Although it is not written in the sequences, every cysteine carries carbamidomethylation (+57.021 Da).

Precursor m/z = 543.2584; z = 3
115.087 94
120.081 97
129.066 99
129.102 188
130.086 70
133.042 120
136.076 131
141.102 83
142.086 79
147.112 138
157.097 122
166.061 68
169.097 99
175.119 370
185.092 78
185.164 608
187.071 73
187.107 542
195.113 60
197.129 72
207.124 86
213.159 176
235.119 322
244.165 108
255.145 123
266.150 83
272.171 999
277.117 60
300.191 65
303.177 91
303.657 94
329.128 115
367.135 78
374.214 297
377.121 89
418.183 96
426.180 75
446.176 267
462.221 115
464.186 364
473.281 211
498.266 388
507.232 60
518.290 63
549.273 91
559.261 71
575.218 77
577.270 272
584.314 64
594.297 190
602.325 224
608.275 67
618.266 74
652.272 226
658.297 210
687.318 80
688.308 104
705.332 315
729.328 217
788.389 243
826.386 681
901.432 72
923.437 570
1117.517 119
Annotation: 175.119: y1 | 272.171: y2 | 498.266: y4 | 658.297: y5 | 729.328: y6 | 826.386: y7 | 923.437: y8 | 462.221: y8²⁺ | 235.119: b2 | 464.186: b5 | 577.270: b6 | 705.332: b7 | 255.145: y2-NH3 | 446.176: b5-H2O | 559.261: b6-H2O | 687.318: b7-H2O | 688.308: b7-NH3 | 207.124: a2 | 549.273: a6 | 141.102: internal PA-CO | 169.097: internal PA | 195.113: internal PP | 266.150: internal PPA | 329.128: internal PAC | 367.135: internal HGGD | 426.180: internal PPAC | 652.272: internal PPACPE | 133.042: immonium C(cam)
Peptide: PHGGDLQPPACPEPR, probability 99%
Monoisotopic mass: 1626.7573 Da
Intensity explained: 57%
From protein: 4-hydroxybenzoate polyprenyltransferase, mitochondrial (COQ2, Q96H96)
Taxon: Homo sapiens
Observed mass: 1626.753 Da
Residues the ladder does not order: P1-H2, G3-D5, P12-E13

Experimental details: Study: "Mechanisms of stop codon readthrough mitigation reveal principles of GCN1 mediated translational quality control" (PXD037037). The study covers Caenorhabditis elegans and Homo sapiens. Protease: trypsin. Spectra from Q Exactive HF, fragmentation method HCD.